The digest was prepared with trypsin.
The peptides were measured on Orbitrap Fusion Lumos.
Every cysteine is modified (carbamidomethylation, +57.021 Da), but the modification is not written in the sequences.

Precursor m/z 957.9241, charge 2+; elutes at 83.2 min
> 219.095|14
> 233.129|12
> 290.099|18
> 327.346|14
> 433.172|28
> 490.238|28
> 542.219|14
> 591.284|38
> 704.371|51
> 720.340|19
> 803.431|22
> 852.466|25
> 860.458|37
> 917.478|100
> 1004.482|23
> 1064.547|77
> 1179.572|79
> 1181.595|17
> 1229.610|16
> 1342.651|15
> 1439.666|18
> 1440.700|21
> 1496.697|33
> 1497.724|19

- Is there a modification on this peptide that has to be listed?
  None to report.

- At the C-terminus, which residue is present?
  R = arginine.

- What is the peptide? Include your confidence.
  SDSEGPYDFGGVLTNSNR (0.99)

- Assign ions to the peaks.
  - 490.24: y4
- 591.28: y5
- 704.37: y6
- 803.43: y7
- 860.46: y8
- 917.48: y9
- 1064.55: y10
- 1179.57: y11
- 1342.65: y12
- 1439.67: y13
- 720.34: y13^2+
- 1496.70: y14
- 290.10: b3
- 433.17: int(GPYD)